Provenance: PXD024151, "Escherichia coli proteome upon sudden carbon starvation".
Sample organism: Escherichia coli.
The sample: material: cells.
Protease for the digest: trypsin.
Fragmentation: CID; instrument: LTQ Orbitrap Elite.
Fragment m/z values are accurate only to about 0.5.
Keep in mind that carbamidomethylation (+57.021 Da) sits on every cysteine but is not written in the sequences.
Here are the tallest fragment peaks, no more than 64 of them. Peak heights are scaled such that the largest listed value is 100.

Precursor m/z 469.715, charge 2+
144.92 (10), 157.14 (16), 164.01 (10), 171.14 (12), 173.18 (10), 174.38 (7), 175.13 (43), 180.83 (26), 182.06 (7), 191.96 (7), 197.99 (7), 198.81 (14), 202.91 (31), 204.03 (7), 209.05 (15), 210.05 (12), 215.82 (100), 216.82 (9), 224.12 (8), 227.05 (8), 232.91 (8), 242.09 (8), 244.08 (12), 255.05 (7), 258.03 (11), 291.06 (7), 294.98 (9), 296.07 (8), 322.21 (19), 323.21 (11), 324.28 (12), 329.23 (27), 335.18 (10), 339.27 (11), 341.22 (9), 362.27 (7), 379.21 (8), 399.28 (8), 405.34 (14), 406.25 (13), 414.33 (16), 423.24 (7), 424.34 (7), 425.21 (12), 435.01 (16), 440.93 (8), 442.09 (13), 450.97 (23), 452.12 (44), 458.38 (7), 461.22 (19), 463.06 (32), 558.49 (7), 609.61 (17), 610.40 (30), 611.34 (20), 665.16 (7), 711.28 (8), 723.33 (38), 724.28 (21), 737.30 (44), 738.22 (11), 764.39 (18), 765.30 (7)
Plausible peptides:
* SQLM[+15.9949]GACR (very strong)
Modifications: oxidation on M4; Theoretical neutral mass: 937.4110 Da; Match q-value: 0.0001; From protein: Ribosomal RNA large subunit methyltransferase I (rlmI, Q8XD85); Residues the ladder does not order: S1-Q2
Fragment annotation: y1-H2O = 157.14 | y1 = 175.13 | b3 = 329.23 | y2 = 335.18 | y6^2 = 362.27 | y3 = 406.25 | b4-H2O = 458.38 | y4 = 463.06 | y5 = 610.40 | y6 = 723.33 | y6 iso1 = 724.28 | b7 = 764.39 | b7 iso1 = 765.30